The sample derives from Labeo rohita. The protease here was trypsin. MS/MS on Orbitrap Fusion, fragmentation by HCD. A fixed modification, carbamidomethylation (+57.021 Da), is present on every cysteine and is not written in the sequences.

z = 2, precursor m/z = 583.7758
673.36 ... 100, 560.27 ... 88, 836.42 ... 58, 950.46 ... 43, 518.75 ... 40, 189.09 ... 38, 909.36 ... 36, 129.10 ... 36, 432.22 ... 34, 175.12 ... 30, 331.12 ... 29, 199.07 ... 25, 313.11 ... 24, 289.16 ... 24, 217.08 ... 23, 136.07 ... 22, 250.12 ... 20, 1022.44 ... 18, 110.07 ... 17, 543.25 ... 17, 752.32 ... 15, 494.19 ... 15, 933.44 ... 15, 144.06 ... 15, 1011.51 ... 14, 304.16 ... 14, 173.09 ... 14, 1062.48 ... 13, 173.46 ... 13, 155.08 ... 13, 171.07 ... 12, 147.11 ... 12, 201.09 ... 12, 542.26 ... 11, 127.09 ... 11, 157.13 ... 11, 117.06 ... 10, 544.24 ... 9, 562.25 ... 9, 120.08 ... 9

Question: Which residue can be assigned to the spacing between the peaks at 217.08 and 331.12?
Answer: They sit 114.04 apart, and that matches asparagine (N) (residue mass 114.04).

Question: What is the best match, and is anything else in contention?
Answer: DTNYLQQER (high, 99%)

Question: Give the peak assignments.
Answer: 673.36: y5 | 560.27: y4 | 836.42: y6 | 950.46: y7 | 189.09: a2 | 432.22: y3 | 175.12: y1 | 331.12: b3 | 199.07: b2-H2O | 313.11: b3-H2O | 217.08: b2 | 136.07: Imm-Y | 543.25: y4-NH3 | 494.19: b4 | 933.44: y7-NH3 | 304.16: y2 | 542.26: y4-H2O

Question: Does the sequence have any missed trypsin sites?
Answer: Zero.

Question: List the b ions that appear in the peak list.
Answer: b2, b3 and b4.

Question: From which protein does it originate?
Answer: DLA class II histocompatibility antigen, DR-1 beta chain (H4Q32_024823, A0ABQ8L3W4), residues 322 to 330; it is shared, with other genes numbering 1.

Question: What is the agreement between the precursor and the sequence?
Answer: The mass error is +0.6 ppm, as the calculated m/z is 583.7755.